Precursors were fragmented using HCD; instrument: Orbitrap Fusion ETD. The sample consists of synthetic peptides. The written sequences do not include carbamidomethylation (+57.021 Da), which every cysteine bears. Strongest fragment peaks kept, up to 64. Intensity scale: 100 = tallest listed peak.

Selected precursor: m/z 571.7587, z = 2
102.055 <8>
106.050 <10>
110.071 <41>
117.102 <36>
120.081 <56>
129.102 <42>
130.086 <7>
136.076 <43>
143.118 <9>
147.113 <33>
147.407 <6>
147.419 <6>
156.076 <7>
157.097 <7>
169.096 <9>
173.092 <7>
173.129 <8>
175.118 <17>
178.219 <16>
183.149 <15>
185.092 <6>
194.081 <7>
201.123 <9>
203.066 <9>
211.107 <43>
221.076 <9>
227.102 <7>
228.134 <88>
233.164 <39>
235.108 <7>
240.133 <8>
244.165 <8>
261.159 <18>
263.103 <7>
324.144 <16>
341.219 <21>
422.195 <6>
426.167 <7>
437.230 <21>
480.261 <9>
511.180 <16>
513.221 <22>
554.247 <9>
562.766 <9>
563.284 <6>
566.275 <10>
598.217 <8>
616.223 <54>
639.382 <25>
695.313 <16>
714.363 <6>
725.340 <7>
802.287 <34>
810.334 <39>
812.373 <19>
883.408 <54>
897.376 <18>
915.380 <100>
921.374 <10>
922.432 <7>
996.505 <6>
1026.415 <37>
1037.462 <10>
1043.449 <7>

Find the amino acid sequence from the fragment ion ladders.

The precursor's neutral mass is 1141.503 Da, given m/z 571.7587 and charge 2+.

Starting from water plus a proton (19.018), the y series reads from the C-terminus:
y1 106.050: +87.032 = S
y2 221.076: +115.026 = D
y ion 616.223: +395.147 = an unresolved gap
y ion 802.287: +186.064 = W
y ion 915.380: +113.093 = L/I
y ion 1043.449: +128.069 = Q
Final y -> MH+: 99.06 = V

Beginning at a proton (1.007), read the b ions from the N-terminus:
b2 228.134: +227.127 = a mass that would fit A + R, or L/I + N, or Q + V
b3 341.219: +113.085 = L/I
b ion 922.432: +581.213 = an unresolved gap
b ion 1037.462: +115.030 = D
From: last b ion; to: whole peptide (MH+ - H2O); difference: 87.04 = S

Together the steps give VQLW<gap 395.147>DS, with each open stretch written as its mass. Leu and Ile weigh the same, so both are written L.

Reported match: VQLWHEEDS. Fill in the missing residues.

HEE weighs 395.144, for the gap of 395.147.
Peptide mass: 1141.504 Da (calculated).

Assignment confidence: 0.99
Identified fragments:
102.055	immonium E
106.050	y1
110.071	immonium H
203.066	y2-H2O
211.107	b2-NH3
221.076	y2
228.134	b2
324.144	internal-WH
341.219	b3
437.230	internal-LWH
511.180	internal-HEED
513.221	y8-H2O++
562.766	parent-H2O++
566.275	internal-LWHE
598.217	y5-H2O
616.223	y5
802.287	y6
897.376	y7-H2O
915.380	y7
922.432	b7
1026.415	y8-NH3
1037.462	b8
1043.449	y8